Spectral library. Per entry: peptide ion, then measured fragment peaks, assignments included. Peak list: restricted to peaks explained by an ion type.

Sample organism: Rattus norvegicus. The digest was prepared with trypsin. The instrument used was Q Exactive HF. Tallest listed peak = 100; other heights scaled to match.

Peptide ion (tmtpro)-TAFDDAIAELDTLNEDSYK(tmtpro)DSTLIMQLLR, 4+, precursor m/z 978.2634
```
925.458;100 "b6"
1038.542;43 "b7"
854.421;41 "b5"
2230.169;35 "y16"
1872.057;24 "y13"
1109.579;24 "b8"
2559.329;23 "y19"
1987.084;16 "y14"
2444.302;15 "y18"
2343.253;14 "y17"
1238.622;14 "b9"
1074.634;12 "y9"
477.299;11 "b2"
2116.127;11 "y15"
624.367;10 "b3"
2672.412;10 "y20"
660.386;9 "y5"
1621.963;9 "y11"
739.395;9 "b4"
2541.311;9 "y19-18"
201.087;9 "int AE"
773.470;7 "y6"
1785.026;7 "y12"
2212.146;7 "y16-18"
1189.660;6 "y10"
175.119;6 "y1"
886.554;5 "y7"
120.081;5 "F immonium"
2654.398;4 "y20-18"
2783.436;4 "y21-18"
2098.116;4 "y15-18"
2426.282;4 "y18-18"
2854.474;4 "y22-18"
378.129;4 "int FDD"
529.345;3 "y4"
987.601;3 "y8"
```
Reliability: 0.99